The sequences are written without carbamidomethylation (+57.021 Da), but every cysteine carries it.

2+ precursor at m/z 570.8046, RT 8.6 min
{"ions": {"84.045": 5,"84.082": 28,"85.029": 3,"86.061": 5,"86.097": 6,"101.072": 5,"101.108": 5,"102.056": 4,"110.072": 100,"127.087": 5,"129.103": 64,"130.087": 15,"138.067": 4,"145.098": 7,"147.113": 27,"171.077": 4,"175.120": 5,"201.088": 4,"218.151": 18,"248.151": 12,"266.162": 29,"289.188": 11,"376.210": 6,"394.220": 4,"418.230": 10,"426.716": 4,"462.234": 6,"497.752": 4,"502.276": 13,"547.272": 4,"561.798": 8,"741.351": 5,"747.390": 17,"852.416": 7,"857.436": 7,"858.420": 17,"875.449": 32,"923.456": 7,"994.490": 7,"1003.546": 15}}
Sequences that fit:
1) HKQSLEEAAK [firm, 99%]
Modifications: none
Theoretical neutral mass: 1139.5935 Da
Organism: Homo sapiens
Residues whose order the peaks leave open: S4-L5
Matched peaks:
* 84.045 = imm(E-H2O)
* 84.082 = imm(K-NH3)
* 86.097 = imm(L/I)
* 101.072 = imm(Q)
* 101.108 = imm(K)
* 102.056 = imm(E)
* 110.072 = imm(H)
* 129.103 = y1-H2O
* 130.087 = y1-NH3
* 147.113 = y1
* 201.088 = int(EA)
* 218.151 = y2
* 248.151 = b2-H2O
* 266.162 = b2
* 289.188 = y3
* 376.210 = b3-H2O
* 394.220 = b3
* 418.230 = y4
* 426.716 = b7++
* 462.234 = b8++
* 497.752 = b9++
* 502.276 = y9++
* 547.272 = y5
* 561.798 = prec-H2O++
* 747.390 = y7
* 852.416 = b7
* 857.436 = y8-H2O
* 858.420 = y8-NH3
* 875.449 = y8
* 923.456 = b8
* 994.490 = b9
* 1003.546 = y9

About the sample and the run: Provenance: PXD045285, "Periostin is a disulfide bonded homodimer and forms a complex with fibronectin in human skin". The sample is from Homo sapiens. The enzyme used for digestion was trypsin. Instrument: Orbitrap Eclipse; fragmentation: HCD.